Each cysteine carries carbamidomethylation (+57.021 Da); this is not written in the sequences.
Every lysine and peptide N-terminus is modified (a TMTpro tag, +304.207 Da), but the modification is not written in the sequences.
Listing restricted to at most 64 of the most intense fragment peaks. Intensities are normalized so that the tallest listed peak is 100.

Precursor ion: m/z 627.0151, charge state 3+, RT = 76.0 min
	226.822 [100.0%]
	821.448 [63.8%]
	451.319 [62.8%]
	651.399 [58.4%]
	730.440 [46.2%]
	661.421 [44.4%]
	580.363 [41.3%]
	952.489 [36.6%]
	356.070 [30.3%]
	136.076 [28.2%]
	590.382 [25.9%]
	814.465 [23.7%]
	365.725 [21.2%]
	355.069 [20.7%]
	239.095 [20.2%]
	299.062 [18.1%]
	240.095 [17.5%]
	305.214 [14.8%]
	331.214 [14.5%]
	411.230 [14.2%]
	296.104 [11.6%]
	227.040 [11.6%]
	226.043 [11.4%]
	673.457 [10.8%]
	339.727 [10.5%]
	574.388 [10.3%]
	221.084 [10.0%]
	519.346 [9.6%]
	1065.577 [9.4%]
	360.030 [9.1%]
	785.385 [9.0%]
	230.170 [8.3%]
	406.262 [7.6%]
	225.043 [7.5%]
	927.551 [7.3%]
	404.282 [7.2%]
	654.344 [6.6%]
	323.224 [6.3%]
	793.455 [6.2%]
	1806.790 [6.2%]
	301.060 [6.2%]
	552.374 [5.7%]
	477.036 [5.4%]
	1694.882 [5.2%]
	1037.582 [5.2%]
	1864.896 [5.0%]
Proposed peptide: TLAACMLYAEK
Conf.: 0.65
Alternatives: TIAACMIYAEK (0.35)
Mass alone cannot separate the I and L versions.
Measured neutral mass: 1878.023 Da
Peak annotations (top candidate):
imm Y: 136.076
whole tag: 305.214
b1: 406.262
y1: 451.319
b2: 519.346
y2: 580.363
b3: 590.382
y3: 651.399
b4: 661.421
a5: 793.455
y4: 814.465
b5: 821.448
y5: 927.551
b6: 952.489
a7: 1037.582
b7: 1065.577

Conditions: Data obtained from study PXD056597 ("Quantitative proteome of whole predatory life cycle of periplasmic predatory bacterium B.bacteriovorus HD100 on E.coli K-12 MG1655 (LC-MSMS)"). Sample from Bdellovibrio bacteriovorus HD100. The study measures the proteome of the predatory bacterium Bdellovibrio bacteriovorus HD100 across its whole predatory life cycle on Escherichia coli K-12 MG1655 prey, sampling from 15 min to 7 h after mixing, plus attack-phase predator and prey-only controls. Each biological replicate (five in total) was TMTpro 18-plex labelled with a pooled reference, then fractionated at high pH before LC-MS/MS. Experimental condition: strain: HD100 and K-12 MG1655; material: cell pellet; genotype: wild type; medium: Ca/HEPES buffer. The proteins underwent trypsin digestion. The mass spectrometer used for acquisition was Orbitrap Fusion Lumos.